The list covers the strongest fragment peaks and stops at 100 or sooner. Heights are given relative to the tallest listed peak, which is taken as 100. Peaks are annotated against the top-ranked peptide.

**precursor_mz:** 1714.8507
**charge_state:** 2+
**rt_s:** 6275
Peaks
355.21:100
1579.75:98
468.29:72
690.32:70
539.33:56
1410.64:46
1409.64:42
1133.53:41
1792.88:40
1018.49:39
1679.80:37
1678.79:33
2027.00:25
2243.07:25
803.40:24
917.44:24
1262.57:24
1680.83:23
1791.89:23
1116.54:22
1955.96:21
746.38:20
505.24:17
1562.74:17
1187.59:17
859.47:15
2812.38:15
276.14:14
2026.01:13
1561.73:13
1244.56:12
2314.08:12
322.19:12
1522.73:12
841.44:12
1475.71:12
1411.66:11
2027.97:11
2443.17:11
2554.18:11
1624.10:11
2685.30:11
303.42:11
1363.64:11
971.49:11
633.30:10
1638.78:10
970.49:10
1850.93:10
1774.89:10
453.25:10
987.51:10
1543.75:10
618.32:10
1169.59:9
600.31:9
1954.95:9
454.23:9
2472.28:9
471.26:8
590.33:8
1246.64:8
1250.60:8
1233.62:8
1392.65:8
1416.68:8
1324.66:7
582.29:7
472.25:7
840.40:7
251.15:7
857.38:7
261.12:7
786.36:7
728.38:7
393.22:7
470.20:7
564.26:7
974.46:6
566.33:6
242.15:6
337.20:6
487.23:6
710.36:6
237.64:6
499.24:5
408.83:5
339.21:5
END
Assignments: [(355.21, "y3 +HAK"), (468.29, "y4 +I"), (539.33, "y5 +A"), (690.32, "y6 +C(triox)"), (803.40, "y7 +L"), (917.44, "y8 +N"), (1018.49, "y9 +T"), (1133.53, "y10 +D"), (1262.57, "y11 +E"), (1409.64, "y12 +F"), (1522.73, "y13 +L"), (1579.75, "y14 +G"), (1678.79, "y15 +V"), (1791.89, "y16 +L"), (1954.95, "y17 +Y"), (2026.01, "y18 +A"), (276.14, "b2 +FQ"), (505.24, "b5 +SAA"), (618.32, "b6 +I"), (746.38, "b8 +GA"), (859.47, "b9 +L"), (987.51, "b10 +Q"), (1187.59, "b12 +EA"), (337.20, "y3-H2O"), (1244.56, "y11-H2O"), (1561.73, "y14-H2O"), (1562.74, "y14-NH3"), (1774.89, "y16-NH3"), (487.23, "b5-H2O"), (600.31, "b6-H2O"), (728.38, "b8-H2O"), (841.44, "b9-H2O"), (970.49, "b10-NH3"), (1169.59, "b12-H2O"), (590.33, "a6"), (242.15, "int. LQ"), (251.15, "int. IH"), (322.19, "int. AIH"), (393.22, "int. AIHA"), (971.49, "b10-NH3+i"), (1410.64, "y12+i"), (1679.80, "y15+i"), (1955.96, "y17+i"), (2027.00, "y18+i")]
Candidate: FQSAAIGALQEASEAYLVGLFEDTNLC(triox)AIHAK
Estimated probability: 0.90
Modified residues: trioxidation on C27
Monoisotopic mass: 3427.6606 Da
Precursor mass error: +7.7 ppm
Intensity explained: 70%
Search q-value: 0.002
Protein: Histone H3.3 (H3-3A, P84243)
Position in protein: 85-116
Protein's organism: Homo sapiens
Order not fixed by the main ion series: F1-Q2, S3-A5, G7-A8, E11-A12, S13-E14, H30-K32

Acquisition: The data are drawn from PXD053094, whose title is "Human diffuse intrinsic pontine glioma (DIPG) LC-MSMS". Sample from Homo sapiens. Conditions of this sample: material: anti-Flag immunoprecipitate from whole-cell lysate; extract: Flag affinity pull-down, SDS-PAGE gel bands. Enzymatic digestion was performed using trypsin. Tandem mass spectra were obtained on Q Exactive HF by means of HCD fragmentation.